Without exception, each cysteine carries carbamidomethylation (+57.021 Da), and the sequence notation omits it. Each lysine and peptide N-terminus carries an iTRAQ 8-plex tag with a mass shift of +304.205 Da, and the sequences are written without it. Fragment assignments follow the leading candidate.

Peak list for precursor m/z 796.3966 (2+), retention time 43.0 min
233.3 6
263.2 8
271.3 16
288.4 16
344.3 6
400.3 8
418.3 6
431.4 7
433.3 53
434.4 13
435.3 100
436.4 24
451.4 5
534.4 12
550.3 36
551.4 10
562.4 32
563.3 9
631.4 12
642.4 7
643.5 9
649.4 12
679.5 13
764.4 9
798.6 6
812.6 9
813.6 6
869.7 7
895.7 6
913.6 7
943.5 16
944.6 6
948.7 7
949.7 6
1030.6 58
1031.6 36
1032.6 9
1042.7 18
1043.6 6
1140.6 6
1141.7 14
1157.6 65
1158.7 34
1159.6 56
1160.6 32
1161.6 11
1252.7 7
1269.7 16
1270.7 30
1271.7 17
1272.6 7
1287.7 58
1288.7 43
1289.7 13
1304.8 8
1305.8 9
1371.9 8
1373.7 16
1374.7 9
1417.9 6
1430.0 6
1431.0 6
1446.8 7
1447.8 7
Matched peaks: 271.3 (y2-NH3) | 288.4 (y2) | 418.3 (y3-NH3) | 433.3 (b1) | 434.4 (b1 isotope) | 435.3 (y3) | 436.4 (y3 isotope) | 534.4 (a2) | 550.3 (y4) | 551.4 (y4 isotope) | 562.4 (b2) | 563.3 (b2 isotope) | 631.4 (b3-H2O) | 649.4 (b3) | 679.5 (y5) | 812.6 (b4) | 813.6 (b4 isotope) | 895.7 (b5-H2O) | 913.6 (b5) | 943.5 (y7) | 944.6 (y7 isotope) | 1030.6 (y8) | 1031.6 (y8 isotope) | 1042.7 (b6) | 1043.6 (b6 isotope) | 1140.6 (b7-NH3) | 1157.6 (b7) | 1158.7 (b7 isotope) | 1159.6 (y9) | 1160.6 (y9 isotope) | 1287.7 (b8-NH3) | 1288.7 (b8-NH3 isotope) | 1304.8 (b8) | 1417.9 (b9)
Candidate peptides:
1) QESYTEDFIR | 0.99
Chemical formula: C63[13C]7H106N17[15N]O24; Calculated mass: 1590.7833 Da; Error: -2.9 ppm; Matched intensity: 75%; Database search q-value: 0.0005; Neutral mass: 1590.779 Da

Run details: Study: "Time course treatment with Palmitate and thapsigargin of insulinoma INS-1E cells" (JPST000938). The sample was prepared from Rattus rattus. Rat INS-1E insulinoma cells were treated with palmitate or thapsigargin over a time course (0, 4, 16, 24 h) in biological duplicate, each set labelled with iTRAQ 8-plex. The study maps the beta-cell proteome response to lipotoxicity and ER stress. Sample conditions: material: INS-1E insulinoma cells; strain: INS-1E. Protease for the digest: trypsin. The measurements used LTQ Orbitrap Velos as the mass spectrometer and CID for fragmentation. Expect fragment mass errors of up to 0.5 m/z.